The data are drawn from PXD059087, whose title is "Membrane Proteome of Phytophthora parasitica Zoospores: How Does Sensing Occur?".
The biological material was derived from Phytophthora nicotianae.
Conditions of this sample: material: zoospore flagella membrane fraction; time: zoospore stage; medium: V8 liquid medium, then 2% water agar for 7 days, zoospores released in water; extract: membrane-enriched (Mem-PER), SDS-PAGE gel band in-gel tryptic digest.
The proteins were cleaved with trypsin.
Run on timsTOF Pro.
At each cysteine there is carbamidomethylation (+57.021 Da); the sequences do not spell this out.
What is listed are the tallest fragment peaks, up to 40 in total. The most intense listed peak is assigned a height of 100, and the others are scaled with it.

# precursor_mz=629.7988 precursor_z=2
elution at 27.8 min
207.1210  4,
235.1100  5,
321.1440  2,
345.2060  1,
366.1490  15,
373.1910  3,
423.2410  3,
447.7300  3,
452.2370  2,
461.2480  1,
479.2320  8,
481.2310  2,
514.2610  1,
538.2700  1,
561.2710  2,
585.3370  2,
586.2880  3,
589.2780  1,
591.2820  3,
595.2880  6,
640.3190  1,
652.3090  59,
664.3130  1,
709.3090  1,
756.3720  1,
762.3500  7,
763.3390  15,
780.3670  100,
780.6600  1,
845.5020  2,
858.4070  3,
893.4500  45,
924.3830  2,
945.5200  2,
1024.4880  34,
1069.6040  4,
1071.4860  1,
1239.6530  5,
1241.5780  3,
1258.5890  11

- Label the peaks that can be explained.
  [(423.2410, "y3"), (538.2700, "y4"), (595.2880, "y5"), (652.3090, "y6"), (780.3670, "y7"), (893.4500, "y8"), (1024.4880, "y9"), (586.2880, "y10^2+"), (235.1100, "b2"), (366.1490, "b3"), (479.2320, "b4"), (664.3130, "b6"), (762.3500, "y7-H2O"), (763.3390, "y7-NH3"), (589.2780, "b5-H2O"), (1258.5890, "p"), (373.1910, "int MIQ")]

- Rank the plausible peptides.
  SFMIQGGDFTR
Confidence in the match: 99%

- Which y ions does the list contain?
  y3, y4, y5, y6, y7, y8, y9 and y10.

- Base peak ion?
  Identity of m/z 780.3670: y7 - the last 7 residues (QGGDFTR), charge 1+.